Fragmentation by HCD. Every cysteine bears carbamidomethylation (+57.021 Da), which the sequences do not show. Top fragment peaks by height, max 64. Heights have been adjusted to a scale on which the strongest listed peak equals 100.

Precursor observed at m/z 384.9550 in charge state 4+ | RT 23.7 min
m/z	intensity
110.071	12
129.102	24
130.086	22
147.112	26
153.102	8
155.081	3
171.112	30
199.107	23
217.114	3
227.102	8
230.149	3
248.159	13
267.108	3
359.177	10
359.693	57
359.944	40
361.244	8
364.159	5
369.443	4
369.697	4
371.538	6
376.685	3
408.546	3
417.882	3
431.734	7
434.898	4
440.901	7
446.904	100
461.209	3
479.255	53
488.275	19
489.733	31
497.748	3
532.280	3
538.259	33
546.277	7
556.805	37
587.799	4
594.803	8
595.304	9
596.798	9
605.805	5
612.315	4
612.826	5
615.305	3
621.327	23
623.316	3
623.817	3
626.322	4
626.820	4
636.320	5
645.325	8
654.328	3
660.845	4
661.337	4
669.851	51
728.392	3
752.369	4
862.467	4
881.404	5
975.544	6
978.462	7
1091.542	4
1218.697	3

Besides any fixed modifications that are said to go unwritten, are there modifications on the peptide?
No reportable modification.

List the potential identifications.
TPPEHLERTDITK
Estimated probability: 99%

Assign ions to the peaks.
147.112,y1
248.159,y2
361.244,y3
862.467,y7
431.734,y7²⁺
975.544,y8
488.275,y8²⁺
556.805,y9²⁺
371.538,y9³⁺
621.327,y10²⁺
669.851,y11²⁺
446.904,y11³⁺
479.255,y12³⁺
359.693,y12⁴⁺
199.107,b2
645.325,b11²⁺
129.102,y1-H2O
130.086,y1-NH3
230.149,y2-H2O
612.315,y10-H2O²⁺
660.845,y11-H2O²⁺
661.337,y11-NH3²⁺
636.320,b11-H2O²⁺
171.112,a2
227.102,int PE
267.108,int EH
364.159,int PEH
461.209,int PPEH
110.071,imm H
359.944,y12⁴⁺ isotope